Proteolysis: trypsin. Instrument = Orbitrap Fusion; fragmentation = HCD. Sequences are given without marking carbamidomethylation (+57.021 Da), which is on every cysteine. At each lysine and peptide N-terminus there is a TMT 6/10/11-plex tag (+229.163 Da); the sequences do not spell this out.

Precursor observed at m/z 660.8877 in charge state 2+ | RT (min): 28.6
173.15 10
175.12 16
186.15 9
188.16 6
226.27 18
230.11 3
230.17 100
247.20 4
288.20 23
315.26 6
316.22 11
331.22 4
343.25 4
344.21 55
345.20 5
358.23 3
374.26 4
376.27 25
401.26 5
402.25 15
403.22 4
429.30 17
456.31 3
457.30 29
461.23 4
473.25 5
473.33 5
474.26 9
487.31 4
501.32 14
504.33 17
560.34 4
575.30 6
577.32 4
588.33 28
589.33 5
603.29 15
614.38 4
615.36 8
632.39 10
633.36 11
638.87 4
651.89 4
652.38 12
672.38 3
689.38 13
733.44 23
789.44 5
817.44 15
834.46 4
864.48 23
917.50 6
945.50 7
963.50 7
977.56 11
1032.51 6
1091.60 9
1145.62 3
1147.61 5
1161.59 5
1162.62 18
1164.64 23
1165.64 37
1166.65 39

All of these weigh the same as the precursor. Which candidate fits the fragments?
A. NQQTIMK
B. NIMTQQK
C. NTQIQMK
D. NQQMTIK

B, sequence NIMTQQK.

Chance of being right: 0.99
Assigned peaks:
376.27 → y(1)+
504.33 → y(2)+
632.39 → y(3)+
733.44 → y(4)+
864.48 → y(5)+
977.56 → y(6)+
344.21 → b(1)+
457.30 → b(2)+
588.33 → b(3)+
689.38 → b(4)+
817.44 → b(5)+
945.50 → b(6)+
487.31 → y(2)-NH3+
614.38 → y(3)-H2O+
615.36 → y(3)-NH3+
316.22 → a(1)+
429.30 → a(2)+
560.34 → a(3)+
789.44 → a(5)+
917.50 → a(6)+
651.89 → p-H2O++
652.38 → p-NH3++
230.17 → whole tag